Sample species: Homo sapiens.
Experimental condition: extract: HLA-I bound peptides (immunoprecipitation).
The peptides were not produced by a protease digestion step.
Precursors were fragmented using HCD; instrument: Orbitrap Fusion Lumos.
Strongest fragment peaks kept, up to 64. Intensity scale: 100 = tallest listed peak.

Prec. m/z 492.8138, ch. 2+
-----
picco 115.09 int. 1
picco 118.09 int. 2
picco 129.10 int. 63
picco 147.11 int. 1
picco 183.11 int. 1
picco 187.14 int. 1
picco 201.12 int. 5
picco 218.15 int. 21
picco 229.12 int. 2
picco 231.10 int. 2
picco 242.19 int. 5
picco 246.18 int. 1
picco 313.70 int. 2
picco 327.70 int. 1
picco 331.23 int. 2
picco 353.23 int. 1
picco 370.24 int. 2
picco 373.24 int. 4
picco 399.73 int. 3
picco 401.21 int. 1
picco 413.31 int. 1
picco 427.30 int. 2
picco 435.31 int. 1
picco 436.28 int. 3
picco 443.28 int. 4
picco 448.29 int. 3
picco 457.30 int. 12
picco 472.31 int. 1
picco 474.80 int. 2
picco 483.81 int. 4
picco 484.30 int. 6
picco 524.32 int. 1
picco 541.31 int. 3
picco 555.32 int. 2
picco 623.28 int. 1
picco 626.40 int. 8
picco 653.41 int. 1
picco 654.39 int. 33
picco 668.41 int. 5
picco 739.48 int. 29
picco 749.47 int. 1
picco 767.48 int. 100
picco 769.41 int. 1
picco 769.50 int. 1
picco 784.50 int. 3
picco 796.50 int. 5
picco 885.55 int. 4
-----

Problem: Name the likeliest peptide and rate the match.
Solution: VPRTSLLKA - confident, 99%

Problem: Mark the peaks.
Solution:
- 201.12: y2-NH3
- 218.15: y2
- 242.19: internal LK
- 327.70: b6(2+)
- 331.23: y3
- 353.23: b3
- 443.28: y8(2+)
- 448.29: b8(2+)
- 483.81: parent-H2O(2+)
- 484.30: parent-NH3(2+)
- 541.31: b5
- 555.32: internal PRTSL
- 626.40: a6
- 654.39: b6
- 668.41: internal PRTSLL
- 739.48: a7
- 749.47: b7-H2O
- 767.48: b7
- 885.55: y8

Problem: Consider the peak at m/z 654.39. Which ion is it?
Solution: The ion at m/z 654.39 is b6, corresponding to the first 6 residues (VPRTSL), charge 1+.